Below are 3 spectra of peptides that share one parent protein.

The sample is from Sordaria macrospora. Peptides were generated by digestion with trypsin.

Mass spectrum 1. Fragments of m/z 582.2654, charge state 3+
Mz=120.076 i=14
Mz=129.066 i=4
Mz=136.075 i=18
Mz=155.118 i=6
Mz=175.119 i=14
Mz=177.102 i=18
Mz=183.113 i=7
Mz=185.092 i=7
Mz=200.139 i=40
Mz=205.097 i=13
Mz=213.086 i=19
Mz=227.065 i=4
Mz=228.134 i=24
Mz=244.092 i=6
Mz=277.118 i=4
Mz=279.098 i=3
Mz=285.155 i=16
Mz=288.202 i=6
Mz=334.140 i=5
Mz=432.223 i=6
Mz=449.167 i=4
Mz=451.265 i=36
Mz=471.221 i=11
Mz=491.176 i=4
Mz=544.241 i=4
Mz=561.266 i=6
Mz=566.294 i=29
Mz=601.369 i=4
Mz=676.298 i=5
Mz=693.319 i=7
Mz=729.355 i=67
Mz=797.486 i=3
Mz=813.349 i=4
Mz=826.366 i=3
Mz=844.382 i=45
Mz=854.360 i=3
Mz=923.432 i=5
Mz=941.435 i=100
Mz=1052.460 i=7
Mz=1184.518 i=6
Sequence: NLGFEDQPDYDYLR
How sure: 99%
Peak identities: 175.119: y1, 288.202: y2, 451.265: y3, 566.294: y4, 729.355: y5, 844.382: y6, 941.435: y7, 471.221: y7^2, 1184.518: y9, 228.134: b2, 285.155: b3, 432.223: b4, 561.266: b5, 676.298: b6, 826.366: y6-18, 923.432: y7-18, 1052.460: y8-17, 544.241: b5-17, 200.139: a2, 177.102: internal GF-28, 185.092: internal PD-28, 205.097: internal GF, 213.086: internal PD, 244.092: internal DQ, 277.118: internal FE, 279.098: internal DY, 334.140: internal GFE, 449.167: internal GFED, 491.176: internal PDYD, 136.075: Imm-Y

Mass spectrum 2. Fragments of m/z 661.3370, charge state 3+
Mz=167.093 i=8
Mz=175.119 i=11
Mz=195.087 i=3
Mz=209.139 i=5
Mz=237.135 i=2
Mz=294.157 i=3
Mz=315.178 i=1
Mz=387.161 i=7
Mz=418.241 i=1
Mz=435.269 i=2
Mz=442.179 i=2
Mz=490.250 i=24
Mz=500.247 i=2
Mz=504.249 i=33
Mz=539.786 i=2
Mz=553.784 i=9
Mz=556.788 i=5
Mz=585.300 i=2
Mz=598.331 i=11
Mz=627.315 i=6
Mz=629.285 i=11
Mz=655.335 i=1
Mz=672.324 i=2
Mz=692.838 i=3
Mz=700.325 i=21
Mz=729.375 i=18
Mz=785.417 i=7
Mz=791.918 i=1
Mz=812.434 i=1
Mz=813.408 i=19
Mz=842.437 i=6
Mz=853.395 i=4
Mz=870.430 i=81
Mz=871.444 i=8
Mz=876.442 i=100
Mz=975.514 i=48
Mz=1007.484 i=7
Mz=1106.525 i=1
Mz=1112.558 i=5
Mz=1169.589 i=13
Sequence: RDDLEALGHVFMYFLR
How sure: 99%
Peak identities: 175.119: y1, 435.269: y3, 598.331: y4, 729.375: y5, 876.442: y6, 975.514: y7, 1112.558: y8, 556.788: y8^2, 1169.589: y9, 585.300: y9^2, 387.161: b3, 500.247: b4, 629.285: b5, 700.325: b6, 813.408: b7, 870.430: b8, 1007.484: b9, 504.249: b9^2, 553.784: b10^2, 627.315: b11^2, 692.838: b12^2, 418.241: y3-17, 853.395: b8-17, 785.417: a7, 842.437: a8, 655.335: parent-18^3, 167.093: internal GH-28, 195.087: internal GH, 209.139: internal HV-28, 237.135: internal HV, 294.157: internal GHV, 442.179: internal FMY

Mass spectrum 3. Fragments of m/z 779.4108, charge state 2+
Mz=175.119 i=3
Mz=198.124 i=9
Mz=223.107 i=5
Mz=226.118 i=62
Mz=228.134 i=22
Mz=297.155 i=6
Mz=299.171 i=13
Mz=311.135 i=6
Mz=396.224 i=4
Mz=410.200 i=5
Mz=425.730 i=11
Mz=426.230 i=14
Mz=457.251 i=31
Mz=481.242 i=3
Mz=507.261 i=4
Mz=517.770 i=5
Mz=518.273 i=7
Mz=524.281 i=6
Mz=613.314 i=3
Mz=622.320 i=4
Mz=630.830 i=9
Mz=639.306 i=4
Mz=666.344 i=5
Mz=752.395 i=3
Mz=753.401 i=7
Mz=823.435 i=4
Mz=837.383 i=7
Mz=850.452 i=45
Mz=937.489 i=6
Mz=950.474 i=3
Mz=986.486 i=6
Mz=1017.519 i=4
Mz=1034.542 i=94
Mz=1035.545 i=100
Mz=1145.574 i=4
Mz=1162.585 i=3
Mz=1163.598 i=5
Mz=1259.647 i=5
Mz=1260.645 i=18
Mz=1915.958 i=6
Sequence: LNAPQPSPPAQPGQR
How sure: 99%
Peak identities: 175.119: y1, 457.251: y4, 753.401: y7, 850.452: y8, 425.730: y8^2, 937.489: y9, 1034.542: y10, 517.770: y10^2, 1162.585: y11, 1259.647: y12, 228.134: b2, 299.171: b3, 396.224: b4, 524.281: b5, 1017.519: y10-17, 1145.574: y11-17, 198.124: internal PQ-28, 226.118: internal PQ, 297.155: internal APQ, 410.200: internal PQPS, 1035.545: y10 13C
Probable co-eluting peptide: EAQDEYAINSYQK/2 at m/z 779.85, with 639.306: y5, 752.395: y6, 823.435: y7, 986.486: y8

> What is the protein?
non-specific serine/threonine protein kinase (SMACR_06180, A0A8S8ZRN2).

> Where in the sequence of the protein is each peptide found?
RDDLEALGHVFMYFLR (200-215), NLGFEDQPDYDYLR (264-277), LNAPQPSPPAQPGQR (352-366).

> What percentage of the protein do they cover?
10% coverage, from 45 of 442 residues.